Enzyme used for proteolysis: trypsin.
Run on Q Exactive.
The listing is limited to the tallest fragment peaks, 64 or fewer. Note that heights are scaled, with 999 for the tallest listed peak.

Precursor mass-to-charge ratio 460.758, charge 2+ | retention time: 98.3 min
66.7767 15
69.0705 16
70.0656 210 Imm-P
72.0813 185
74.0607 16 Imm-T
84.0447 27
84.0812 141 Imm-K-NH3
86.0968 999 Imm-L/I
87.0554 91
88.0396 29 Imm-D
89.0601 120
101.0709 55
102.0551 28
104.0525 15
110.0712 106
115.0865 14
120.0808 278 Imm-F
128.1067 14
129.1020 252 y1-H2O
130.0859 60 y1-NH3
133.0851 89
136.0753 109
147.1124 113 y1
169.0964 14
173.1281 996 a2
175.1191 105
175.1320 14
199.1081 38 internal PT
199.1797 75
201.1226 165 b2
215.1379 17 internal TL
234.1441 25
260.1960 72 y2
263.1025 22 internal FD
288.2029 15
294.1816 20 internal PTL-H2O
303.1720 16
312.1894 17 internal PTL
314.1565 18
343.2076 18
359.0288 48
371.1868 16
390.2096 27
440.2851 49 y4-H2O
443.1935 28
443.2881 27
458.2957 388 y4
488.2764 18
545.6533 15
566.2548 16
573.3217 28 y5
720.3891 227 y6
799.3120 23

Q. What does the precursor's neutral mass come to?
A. Mass (neutral) 919.501 Da, computed as (m/z − 1.00728) × 2.

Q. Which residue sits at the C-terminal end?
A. Lysine, symbol K.

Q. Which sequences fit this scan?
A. SLFDPTLK
Estimated confidence: 99%

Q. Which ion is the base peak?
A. m/z 86.0968 is Imm-L/I: the immonium ion of leucine or isoleucine.

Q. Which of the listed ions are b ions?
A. b2.

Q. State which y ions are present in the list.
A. y1, y2, y4, y5 and y6.

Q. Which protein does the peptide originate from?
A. Phosphatidylethanolamine N-methyltransferase (CHO2, P05374), residues 46 to 53.